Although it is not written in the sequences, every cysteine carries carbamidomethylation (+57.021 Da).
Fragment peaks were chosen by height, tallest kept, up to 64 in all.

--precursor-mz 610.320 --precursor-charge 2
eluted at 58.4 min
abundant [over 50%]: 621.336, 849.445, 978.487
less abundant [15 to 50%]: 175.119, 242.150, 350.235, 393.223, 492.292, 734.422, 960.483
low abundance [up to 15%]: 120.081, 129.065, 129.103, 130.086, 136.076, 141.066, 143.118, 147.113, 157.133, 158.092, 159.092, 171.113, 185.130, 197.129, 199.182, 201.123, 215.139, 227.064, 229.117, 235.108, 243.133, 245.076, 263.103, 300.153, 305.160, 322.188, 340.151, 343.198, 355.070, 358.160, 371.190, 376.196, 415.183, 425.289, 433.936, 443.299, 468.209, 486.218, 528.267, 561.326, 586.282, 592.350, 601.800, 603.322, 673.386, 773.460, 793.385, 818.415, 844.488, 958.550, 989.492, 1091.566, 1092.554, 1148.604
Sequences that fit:
#1 AGLEDLQ[Deamidated]VAFR, near certain
Molecular formula: C54H86N14O18; Bond coverage: 10 of 10; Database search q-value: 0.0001
Marked peaks: imm(F) = 120.081 | b2 = 129.065 | int. GL-CO = 143.118 | y1-NH3 = 158.092 | int. GL = 171.113 | y1 = 175.119 | int. DL-CO = 201.123 | int. LE-CO = 215.139 | int. ED-H2O = 227.064 | int. DL = 229.117 | b3 = 242.150 | int. LE = 243.133 | int. ED = 245.076 | int. GLE = 300.153 | y2-NH3 = 305.160 | y2 = 322.188 | int. LED-H2O = 340.151 | a4 = 343.198 | int. LED = 358.160 | b4 = 371.190 | y3-NH3 = 376.196 | y3 = 393.223 | int. GLED = 415.183 | b5-H2O = 468.209 | b5 = 486.218 | y4 = 492.292 | precursor-NH3 2+ = 601.800 | y5 = 621.336 | y6 = 734.422 | y7 = 849.445 | y8-H2O = 960.483 | y8 = 978.487 | y9 = 1091.566 | y10 = 1148.604

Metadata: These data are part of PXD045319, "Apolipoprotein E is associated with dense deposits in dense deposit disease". In terms of species, the sample is from Homo sapiens. The study compares the glomerular proteome of two forms of C3 glomerulopathy, dense deposit disease and C3 glomerulonephritis, to explain why deposits appear dense only in dense deposit disease. Glomeruli were laser-microdissected from kidney biopsies of patient cases and controls and analysed by label-free LC-MS/MS. Experimental condition: material: laser-microdissected glomeruli (FFPE kidney biopsy). Digested with trypsin.